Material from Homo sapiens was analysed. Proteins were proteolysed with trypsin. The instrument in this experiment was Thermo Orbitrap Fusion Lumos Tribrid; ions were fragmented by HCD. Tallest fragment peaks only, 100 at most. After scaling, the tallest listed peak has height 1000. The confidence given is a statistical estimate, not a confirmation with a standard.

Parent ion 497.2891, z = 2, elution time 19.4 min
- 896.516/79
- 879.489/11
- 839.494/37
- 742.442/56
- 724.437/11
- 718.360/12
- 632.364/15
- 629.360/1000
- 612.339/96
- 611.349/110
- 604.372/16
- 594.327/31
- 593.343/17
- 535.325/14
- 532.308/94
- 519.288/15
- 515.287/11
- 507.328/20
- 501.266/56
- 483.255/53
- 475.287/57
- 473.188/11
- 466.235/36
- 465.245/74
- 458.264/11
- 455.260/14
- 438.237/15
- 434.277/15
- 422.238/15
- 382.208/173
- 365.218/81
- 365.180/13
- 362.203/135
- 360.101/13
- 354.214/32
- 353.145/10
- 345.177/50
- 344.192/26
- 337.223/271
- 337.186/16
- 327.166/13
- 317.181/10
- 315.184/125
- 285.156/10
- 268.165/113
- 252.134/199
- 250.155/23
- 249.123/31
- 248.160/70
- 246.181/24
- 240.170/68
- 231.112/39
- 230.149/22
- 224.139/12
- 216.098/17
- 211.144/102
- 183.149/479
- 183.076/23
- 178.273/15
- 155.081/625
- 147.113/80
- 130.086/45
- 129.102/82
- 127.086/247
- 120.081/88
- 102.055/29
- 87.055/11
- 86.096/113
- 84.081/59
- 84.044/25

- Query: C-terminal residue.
  Lysine (K)

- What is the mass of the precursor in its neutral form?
  The value is 992.564 Da, the product of (m/z − 1.00728) and 2.

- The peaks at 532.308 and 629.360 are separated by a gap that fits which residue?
  Measured gap 97.052 versus residue mass 97.053: a match to proline (P).

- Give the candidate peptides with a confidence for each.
  * GPLPPTGNLK: very likely

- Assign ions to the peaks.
  147.113 -> y1 | 532.308 -> y5 | 629.360 -> y6 | 315.184 -> y6++ | 839.494 -> y8 | 155.081 -> b2 | 268.165 -> b3 | 365.218 -> b4 | 129.102 -> y1-H2O | 130.086 -> y1-NH3 | 611.349 -> y6-H2O | 612.339 -> y6-NH3 | 250.155 -> b3-H2O | 127.086 -> a2 | 240.170 -> a3 | 337.223 -> a4 | 183.149 -> PL-CO internal | 211.144 -> PL internal | 285.156 -> GNL internal | 483.255 -> PTGNL internal | 84.081 -> imm K-NH3 | 86.096 -> imm L/I | 87.055 -> imm N

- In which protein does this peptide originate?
  Cardiomyopathy-associated protein 5 (CMYA5, Q8N3K9), residues 1770 to 1779.

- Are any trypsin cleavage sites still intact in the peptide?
  None present.

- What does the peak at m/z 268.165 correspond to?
  m/z 268.165: b3, the first 3 residues (GPL), charge 1+.

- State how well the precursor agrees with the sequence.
  Expected m/z 497.2900; deviation -1.8 ppm.